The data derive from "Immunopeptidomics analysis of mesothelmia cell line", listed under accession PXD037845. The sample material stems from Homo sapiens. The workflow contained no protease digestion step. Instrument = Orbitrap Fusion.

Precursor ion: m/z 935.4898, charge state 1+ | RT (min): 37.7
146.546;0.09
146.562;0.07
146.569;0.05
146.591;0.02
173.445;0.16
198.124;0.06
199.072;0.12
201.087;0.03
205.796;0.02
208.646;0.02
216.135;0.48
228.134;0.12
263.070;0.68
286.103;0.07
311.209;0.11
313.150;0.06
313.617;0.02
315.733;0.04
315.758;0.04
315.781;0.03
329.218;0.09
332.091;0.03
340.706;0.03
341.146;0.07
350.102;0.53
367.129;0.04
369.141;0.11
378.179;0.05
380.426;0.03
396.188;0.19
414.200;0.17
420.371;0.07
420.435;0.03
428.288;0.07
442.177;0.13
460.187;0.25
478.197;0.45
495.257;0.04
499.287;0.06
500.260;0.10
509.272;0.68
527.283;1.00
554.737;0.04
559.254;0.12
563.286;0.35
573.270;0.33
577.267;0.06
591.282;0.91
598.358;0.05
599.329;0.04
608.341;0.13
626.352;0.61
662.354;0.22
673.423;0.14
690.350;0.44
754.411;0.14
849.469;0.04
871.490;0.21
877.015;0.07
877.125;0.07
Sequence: M(+15.99)DSKIVQV (confident, 99%)
Formula: C39H70N10O14S
Calculated mass: 934.4794 Da
Mass error: +3.4 ppm
Explained intensity: 67%
Cleavages seen: 5 of 7
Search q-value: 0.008
Precursor neutral mass: 934.483 Da
Order taken from the database: M1-D2, Q7-V8
Annotated peaks: 199.072 (b2-CH4SO+), 228.134 (y2-H2O+), 263.070 (b2+), 286.103 (b3-CH4SO+), 311.209 (internal SKI-H2O), 329.218 (internal SKI), 350.102 (b3+), 414.200 (b4-CH4SO+), 428.288 (internal SKIV), 460.187 (b4-H2O+), 478.197 (b4+), 527.283 (b5-CH4SO+), 563.286 (a5+), 573.270 (b5-H2O+), 591.282 (b5+), 626.352 (b6-CH4SO+), 662.354 (a6+), 673.423 (y6+), 690.350 (b6+), 754.411 (b7-CH4SO+), 871.490 (prec-CH4SO+)